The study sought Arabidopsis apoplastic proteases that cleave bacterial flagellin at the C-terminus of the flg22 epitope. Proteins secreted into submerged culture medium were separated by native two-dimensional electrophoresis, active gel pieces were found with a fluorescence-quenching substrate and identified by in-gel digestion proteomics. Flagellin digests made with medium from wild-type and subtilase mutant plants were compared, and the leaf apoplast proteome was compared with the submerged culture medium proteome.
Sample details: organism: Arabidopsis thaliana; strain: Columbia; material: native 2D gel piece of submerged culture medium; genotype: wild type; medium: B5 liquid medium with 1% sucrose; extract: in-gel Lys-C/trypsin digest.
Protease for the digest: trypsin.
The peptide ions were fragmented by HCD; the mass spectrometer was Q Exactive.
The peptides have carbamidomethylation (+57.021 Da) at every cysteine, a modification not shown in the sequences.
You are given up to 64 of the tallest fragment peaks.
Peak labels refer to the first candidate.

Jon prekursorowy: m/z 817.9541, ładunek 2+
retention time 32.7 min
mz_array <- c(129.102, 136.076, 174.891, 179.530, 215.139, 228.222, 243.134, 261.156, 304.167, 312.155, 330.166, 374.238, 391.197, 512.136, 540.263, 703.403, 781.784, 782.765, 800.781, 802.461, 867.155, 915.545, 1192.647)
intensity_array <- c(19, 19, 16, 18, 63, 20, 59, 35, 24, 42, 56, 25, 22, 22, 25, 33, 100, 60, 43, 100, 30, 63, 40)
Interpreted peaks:
129.102 y1-H2O
136.076 Imm-Y
215.139 a2
243.134 b2
261.156 y3
312.155 b3-H2O
330.166 b3
374.238 y4
391.197 internal LNY
540.263 b5-NH3
703.403 y7
802.461 y8
915.545 y9
1192.647 y11
Leading candidate: LESLNYIVTVELGGK [99%]
Modified residues: none
Chemical formula: C74H123N17O24
Calculated mass: 1633.8927 Da
Error: +0.6 ppm
Bonds covered: 8 of 14
Neutral mass: 1633.894 Da